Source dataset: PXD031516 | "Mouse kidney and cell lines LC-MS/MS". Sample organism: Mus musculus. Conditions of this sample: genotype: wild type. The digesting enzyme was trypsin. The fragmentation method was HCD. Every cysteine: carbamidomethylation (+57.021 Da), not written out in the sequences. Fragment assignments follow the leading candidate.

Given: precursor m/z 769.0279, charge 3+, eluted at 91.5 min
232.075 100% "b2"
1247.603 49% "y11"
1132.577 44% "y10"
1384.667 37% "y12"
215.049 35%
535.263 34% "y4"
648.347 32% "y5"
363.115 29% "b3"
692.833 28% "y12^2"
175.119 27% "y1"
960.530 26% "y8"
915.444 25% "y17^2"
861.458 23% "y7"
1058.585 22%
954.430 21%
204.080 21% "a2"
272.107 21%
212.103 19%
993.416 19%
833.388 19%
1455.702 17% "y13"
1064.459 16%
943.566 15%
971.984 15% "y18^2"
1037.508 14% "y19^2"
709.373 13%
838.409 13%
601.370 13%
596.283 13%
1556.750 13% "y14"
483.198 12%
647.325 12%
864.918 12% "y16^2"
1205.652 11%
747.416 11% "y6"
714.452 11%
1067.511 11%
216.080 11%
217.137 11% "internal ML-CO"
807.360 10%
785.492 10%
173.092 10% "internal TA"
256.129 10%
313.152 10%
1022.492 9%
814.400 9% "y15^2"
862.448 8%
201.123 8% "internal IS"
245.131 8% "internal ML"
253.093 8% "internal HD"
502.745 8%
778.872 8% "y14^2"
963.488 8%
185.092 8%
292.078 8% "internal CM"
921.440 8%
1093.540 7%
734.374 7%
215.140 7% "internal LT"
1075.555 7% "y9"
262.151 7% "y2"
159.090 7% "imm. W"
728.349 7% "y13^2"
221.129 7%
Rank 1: ACMLTTATAHDGDVNVISWSR
P(correct): 99%
Formula: C96H153N29O33S2 | Backbone bonds with an ion: 18 of 20 | Species: Mus musculus | Neutral mass: 2304.062 Da